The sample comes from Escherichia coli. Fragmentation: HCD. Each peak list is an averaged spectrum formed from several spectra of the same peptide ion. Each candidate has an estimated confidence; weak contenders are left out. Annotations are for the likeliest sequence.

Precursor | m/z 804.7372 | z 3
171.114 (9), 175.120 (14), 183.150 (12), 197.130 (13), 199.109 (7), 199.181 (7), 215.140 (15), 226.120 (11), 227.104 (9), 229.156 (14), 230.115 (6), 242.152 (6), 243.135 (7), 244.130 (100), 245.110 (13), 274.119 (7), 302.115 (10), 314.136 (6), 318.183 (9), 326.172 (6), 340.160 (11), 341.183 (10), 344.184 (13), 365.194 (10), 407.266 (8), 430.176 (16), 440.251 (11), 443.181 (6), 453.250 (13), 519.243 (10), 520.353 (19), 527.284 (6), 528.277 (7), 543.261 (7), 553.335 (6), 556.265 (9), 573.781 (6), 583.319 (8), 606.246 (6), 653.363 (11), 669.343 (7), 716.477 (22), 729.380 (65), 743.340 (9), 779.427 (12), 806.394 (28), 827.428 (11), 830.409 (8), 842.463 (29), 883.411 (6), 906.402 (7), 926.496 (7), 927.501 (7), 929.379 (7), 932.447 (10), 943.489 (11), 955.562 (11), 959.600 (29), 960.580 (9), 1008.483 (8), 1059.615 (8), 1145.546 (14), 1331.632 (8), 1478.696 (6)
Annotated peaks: 274.12 = a2; 302.12 = b2; 326.17 = internal PLD; 365.19 = y6^2+; 430.18 = b3; 519.24 = y4; 543.26 = b4; 729.38 = y6; 743.34 = b6; 842.46 = y7; 906.40 = b7; 955.56 = y8
Leading candidate: DWQLAEYPPDELIIPLDEQK (90%)
PTMs: none
Elemental formula: C111H166N24O36
Bonds covered: 9 of 19
Order not fixed by the main ion series: D1-W2, A5-E6, P8-L12, P15-L16, D17-K20